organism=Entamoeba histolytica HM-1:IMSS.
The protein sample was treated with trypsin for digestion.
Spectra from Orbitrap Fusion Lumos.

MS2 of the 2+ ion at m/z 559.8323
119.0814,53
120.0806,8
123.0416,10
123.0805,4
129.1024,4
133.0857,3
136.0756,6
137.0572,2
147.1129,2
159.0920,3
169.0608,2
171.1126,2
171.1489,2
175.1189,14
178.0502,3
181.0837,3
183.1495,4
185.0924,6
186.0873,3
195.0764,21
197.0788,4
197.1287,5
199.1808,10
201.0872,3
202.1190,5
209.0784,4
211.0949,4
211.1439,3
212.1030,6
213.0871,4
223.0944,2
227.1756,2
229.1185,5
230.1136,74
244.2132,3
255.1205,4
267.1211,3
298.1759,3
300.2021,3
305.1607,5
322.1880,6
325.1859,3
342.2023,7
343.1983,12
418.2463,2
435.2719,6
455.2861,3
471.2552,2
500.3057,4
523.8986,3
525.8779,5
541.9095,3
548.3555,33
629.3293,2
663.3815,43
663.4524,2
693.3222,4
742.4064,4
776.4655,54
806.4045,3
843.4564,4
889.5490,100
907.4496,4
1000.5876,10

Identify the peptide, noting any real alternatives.
TQLIDLLFR
Confidence: 99%

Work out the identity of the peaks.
{"120.0806": "imm F", "175.1189": "y1", "199.1808": "int LI-CO", "202.1190": "a2", "212.1030": "b2-H2O", "213.0871": "b2-NH3", "227.1756": "int LI", "229.1185": "int ID", "230.1136": "b2", "305.1607": "y2-NH3", "322.1880": "y2", "325.1859": "b3-H2O", "342.2023": "int LID", "343.1983": "b3", "418.2463": "y3-NH3", "435.2719": "y3", "455.2861": "int LIDL", "500.3057": "y8-H2O++", "548.3555": "y4", "663.3815": "y5", "776.4655": "y6", "889.5490": "y7", "1000.5876": "y8-NH3"}

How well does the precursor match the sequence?
+0.4 ppm, based on a calculated m/z of 559.8320.

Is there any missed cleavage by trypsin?
No.